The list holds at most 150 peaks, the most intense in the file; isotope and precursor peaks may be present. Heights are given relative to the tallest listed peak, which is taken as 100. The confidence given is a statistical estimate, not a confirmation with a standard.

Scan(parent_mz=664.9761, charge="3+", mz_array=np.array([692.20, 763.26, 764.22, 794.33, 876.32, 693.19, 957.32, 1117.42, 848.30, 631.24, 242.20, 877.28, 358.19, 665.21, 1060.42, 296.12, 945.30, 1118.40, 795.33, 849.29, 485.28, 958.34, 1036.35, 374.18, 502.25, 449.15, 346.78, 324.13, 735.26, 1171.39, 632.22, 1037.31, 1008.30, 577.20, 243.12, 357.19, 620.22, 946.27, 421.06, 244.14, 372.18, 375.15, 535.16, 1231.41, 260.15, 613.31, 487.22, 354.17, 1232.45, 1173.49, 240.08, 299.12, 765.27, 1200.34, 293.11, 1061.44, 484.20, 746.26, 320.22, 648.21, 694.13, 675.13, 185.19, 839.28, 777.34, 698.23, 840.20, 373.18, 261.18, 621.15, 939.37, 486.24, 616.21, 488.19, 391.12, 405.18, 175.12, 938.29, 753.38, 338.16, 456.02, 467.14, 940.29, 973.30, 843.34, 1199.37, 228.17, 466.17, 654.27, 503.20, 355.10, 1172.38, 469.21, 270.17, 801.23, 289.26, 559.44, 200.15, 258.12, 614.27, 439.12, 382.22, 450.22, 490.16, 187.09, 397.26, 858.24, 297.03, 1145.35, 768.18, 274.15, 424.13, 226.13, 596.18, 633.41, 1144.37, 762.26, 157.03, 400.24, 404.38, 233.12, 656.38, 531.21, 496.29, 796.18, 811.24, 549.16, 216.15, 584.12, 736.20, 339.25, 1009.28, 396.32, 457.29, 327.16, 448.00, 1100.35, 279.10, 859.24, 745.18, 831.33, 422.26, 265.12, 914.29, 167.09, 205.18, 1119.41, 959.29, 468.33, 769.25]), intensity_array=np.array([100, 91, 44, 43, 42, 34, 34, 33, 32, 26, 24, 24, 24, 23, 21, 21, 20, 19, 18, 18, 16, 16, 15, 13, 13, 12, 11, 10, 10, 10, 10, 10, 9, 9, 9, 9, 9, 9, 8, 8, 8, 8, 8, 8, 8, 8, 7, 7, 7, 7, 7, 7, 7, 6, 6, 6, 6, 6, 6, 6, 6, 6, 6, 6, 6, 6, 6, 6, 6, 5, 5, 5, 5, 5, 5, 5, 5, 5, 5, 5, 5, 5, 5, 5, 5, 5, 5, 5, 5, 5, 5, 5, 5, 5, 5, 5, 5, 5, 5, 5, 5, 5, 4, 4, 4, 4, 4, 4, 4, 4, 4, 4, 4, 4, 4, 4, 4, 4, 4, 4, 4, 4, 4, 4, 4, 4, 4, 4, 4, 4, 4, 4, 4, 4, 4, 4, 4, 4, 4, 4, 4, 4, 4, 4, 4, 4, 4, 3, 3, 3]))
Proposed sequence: RYEQDAIC(cam)YYEQNIK (confidence 99%)
PTMs: carbamidomethylation on C8 | Molecular formula: C87H129N23O29S | Mass error: +0.9 ppm | Precursor neutral mass: 1991.906 Da | Residues whose order the peaks leave open: R1-E3, I14-K15
Peaks accounted for:
260.15	y2+
374.18	y3+
502.25	y4+
631.24	y5+
794.33	y6+
957.32	y7+
1117.42	y8+
449.15	b3+
577.20	b4+
692.20	b5+
346.78	b5++
763.26	b6+
876.32	b7+
1036.35	b8+
1199.37	b9+
242.20	y2-H2O+
357.19	y3-NH3+
485.28	y4-NH3+
421.06	a3+
735.26	a6+
450.22	b3+ iso1
486.24	y4-NH3+ iso1
503.20	y4+ iso1
632.22	y5+ iso1
693.19	b5+ iso1
764.22	b6+ iso1
795.33	y6+ iso1
877.28	b7+ iso1
958.34	y7+ iso1
1037.31	b8+ iso1
1118.40	y8+ iso1

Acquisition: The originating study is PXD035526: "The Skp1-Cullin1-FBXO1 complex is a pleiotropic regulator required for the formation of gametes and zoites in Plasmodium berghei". The specimen is from Plasmodium berghei anka. Conditions of this sample: strain: ANKA; extract: anti-HA co-immunoprecipitation. Fragments were measured at unit resolution, so match them within 0.5 m/z.